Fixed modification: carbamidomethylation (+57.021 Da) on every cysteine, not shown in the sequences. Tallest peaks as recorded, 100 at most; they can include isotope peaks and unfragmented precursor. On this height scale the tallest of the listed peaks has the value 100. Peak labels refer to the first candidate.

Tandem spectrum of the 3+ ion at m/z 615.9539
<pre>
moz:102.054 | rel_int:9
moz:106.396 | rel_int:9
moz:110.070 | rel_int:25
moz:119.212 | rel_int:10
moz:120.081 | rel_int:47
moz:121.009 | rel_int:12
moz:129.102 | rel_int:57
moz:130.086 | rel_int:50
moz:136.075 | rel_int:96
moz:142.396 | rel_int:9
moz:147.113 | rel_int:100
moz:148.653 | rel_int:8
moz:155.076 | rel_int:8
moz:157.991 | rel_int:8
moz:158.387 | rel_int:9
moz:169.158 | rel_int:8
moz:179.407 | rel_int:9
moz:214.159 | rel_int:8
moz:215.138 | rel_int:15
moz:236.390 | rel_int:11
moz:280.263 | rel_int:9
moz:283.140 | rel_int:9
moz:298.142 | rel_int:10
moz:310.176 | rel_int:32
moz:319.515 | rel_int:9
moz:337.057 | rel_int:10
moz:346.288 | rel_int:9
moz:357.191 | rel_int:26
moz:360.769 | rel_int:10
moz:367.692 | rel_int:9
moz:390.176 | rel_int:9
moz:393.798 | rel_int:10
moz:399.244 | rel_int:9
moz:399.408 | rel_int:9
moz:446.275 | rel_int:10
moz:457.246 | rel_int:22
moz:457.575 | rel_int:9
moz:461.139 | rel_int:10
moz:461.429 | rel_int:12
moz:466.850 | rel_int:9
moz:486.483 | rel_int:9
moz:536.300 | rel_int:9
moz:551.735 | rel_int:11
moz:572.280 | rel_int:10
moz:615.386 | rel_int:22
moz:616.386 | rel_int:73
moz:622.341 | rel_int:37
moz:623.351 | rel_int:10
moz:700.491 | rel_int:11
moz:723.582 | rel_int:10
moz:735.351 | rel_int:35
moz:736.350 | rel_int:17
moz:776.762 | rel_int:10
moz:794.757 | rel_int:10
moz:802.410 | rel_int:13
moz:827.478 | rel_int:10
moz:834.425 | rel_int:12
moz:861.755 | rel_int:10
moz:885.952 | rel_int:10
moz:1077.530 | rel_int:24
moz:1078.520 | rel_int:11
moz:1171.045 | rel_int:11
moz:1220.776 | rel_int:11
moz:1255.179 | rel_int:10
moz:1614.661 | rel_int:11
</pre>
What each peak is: 147.113 y1 | 310.176 y2 | 457.246 y3 | 622.341 b6 | 129.102 y1-H2O | 130.086 y1-NH3 | 834.425 b8-CH4SO | 102.054 Imm-E | 110.070 Imm-H | 120.081 Imm-F | 136.075 Imm-Y
Best match: GLRGTHM[Oxidation]ENVYDFYK - fairly high, 90%
Molecular formula: C82H120N22O25S; Calculated mass: 1844.8516 Da; Share of listed intensity explained: 42%; Backbone bonds with an ion: 4 of 14; From protein: Hydroxymethylglutaryl-CoA synthase, mitochondrial (HMGCS2, P54868); Protein's organism: Homo sapiens; Observed mass: 1844.840 Da

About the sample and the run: The sample was sourced from Homo sapiens. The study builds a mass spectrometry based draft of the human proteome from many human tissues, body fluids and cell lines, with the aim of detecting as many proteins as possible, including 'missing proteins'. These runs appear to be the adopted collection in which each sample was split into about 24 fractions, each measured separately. Digestion was done with trypsin. The method of fragmentation was HCD.